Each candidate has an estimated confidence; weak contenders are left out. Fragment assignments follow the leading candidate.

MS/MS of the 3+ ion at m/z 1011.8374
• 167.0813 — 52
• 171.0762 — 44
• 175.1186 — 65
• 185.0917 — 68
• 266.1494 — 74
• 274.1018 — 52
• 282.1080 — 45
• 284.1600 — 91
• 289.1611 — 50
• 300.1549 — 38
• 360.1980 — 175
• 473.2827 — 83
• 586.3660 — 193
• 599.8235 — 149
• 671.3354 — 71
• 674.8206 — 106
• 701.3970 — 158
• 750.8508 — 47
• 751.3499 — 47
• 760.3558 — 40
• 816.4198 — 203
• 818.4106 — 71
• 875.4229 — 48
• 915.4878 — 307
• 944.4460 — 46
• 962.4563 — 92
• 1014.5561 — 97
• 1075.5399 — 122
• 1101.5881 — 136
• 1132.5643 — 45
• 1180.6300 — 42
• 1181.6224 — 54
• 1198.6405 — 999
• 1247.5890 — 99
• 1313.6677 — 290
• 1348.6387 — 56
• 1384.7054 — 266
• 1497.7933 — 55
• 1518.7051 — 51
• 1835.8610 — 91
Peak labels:
y1 175.12
y2 289.16
y3 360.20
y4 473.28
y5 586.37
y6 701.40
y7 816.42
y8 915.49
y9 1014.56
y10 1101.59
y11 1198.64
y11++ 599.82
y12 1313.67
y13 1384.71
y14 1497.79
b6 671.34
b7 818.41
b8 875.42
b9 962.46
b10 1075.54
b11 1132.56
b12 1247.59
b13 1348.64
b13++ 674.82
b18 1835.86
y11-H2O 1180.63
y11-NH3 1181.62
b9-H2O 944.45
b15-H2O 1518.71
internal PS-H2O 167.08
internal PS 185.09
internal PSV-H2O 266.15
internal GDT 274.10
internal PSV 284.16
internal LAD 300.15
Assignment: KIAENDFGSLGDTSTLADPSVVDDLIANR, near certain, 99%
Modified residues: none
Calculated mass: 3032.4938 Da
Mass error: -1.1 ppm
Intensity explained: 95%
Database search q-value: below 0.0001
From protein: Acetyl-coenzyme A synthetase (acs, Q5LSF5)
Location: 623-651
Taxon: Ruegeria pomeroyi

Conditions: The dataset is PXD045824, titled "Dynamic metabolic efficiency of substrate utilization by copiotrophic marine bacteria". The study's record names Alteromonas macleodii and Ruegeria pomeroyi DSS-3. Conditions of this sample: strain: DSS-3; material: cells; medium: acetate. Enzymatic digestion was performed using trypsin. The peptides were measured on Orbitrap Fusion.